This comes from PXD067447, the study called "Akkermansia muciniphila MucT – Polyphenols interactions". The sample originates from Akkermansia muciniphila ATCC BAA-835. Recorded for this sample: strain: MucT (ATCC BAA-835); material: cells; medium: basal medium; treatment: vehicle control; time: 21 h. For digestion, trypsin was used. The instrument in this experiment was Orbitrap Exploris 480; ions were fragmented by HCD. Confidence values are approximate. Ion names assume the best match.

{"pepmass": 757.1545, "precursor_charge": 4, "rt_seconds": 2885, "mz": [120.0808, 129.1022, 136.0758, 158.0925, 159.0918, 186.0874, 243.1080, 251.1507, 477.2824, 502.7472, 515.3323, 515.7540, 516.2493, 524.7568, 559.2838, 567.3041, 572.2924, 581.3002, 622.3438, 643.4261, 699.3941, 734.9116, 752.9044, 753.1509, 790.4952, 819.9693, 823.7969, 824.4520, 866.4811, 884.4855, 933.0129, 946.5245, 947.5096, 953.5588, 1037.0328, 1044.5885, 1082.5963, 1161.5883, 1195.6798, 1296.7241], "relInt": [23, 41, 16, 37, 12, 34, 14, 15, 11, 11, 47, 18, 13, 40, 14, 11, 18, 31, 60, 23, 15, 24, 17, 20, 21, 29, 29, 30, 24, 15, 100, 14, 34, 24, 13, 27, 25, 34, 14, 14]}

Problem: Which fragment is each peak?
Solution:
mz,ion
515.33,y5
643.43,y6 +K
790.50,y7 +F
953.56,y8 +Y
477.28,y8(2+)
1082.60,y9 +E
1195.68,y10 +L
1296.72,y11 +T
699.39,y12(2+) +T
734.91,y13(2+) +A
819.97,y15(2+) +GL
884.49,y16(2+) +E
933.01,y17(2+) +P
622.34,y17(3+)
823.80,y22(3+)
866.48,y23(3+) +Q
947.51,y25(3+) +GW
186.09,b2 +NA
243.11,b3 +G
524.76,b9(2+)
1161.59,b10 +L
581.30,b10(2+)
1037.03,b19(2+)
515.75,b9-18(2+)
516.25,b9-17(2+)
572.29,b10-18(2+)
158.09,a2
752.90,parent-17(4+)
120.08,imm F
136.08,imm Y
159.09,imm W
753.15,parent-17(4+) isotope

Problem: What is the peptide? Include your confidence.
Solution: NAGWQPRHTLPEGLATTLEYFKGILGR
Confidence: very high

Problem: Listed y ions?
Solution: y5, y6, y7, y8, y9, y10, y11, y12, y13, y15, y16, y17, y22, y23 and y25.

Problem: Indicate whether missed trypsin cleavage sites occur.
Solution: Yes: after R7 and K22 (2 in all).

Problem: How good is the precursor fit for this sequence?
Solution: The theoretical m/z is 757.1556, which gives an error of -1.5 ppm.